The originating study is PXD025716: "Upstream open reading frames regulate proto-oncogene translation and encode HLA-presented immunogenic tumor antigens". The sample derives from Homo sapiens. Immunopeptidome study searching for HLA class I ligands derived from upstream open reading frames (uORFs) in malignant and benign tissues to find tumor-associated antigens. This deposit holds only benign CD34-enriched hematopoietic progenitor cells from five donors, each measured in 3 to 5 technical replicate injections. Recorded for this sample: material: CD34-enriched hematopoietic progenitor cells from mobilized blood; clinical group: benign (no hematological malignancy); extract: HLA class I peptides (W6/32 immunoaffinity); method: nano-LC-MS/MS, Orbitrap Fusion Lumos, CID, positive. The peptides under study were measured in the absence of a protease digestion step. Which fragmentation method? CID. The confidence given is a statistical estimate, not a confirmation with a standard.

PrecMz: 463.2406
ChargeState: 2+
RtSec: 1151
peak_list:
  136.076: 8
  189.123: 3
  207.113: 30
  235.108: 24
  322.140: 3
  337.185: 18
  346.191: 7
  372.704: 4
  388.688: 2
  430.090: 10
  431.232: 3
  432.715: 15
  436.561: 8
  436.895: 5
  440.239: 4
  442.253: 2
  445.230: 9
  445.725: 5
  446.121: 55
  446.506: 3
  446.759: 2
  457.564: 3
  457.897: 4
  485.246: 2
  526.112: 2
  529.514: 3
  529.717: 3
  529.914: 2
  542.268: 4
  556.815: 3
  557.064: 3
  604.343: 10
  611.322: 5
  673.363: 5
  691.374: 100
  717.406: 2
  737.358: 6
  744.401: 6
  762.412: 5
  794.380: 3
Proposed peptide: YASGRTTGI (firm)
Modifications: none
Chemical formula: C39H64N12O14
Calculated mass: 924.4665 Da
Matched intensity: 60%
Backbone bonds with an ion: 5 of 8
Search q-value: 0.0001
Order taken from the database: G4-T7
Fragment matches: 136.08 Imm-Y, 189.12 y2, 207.11 a2, 235.11 b2, 322.14 b3, 337.19 y7-H2O(2+), 346.19 y7(2+), 372.70 y8-H2O(2+), 388.69 b8-H2O(2+), 604.34 y6, 673.36 y7-H2O, 691.37 y7, 737.36 b7, 744.40 y8-H2O, 762.41 y8, 794.38 b8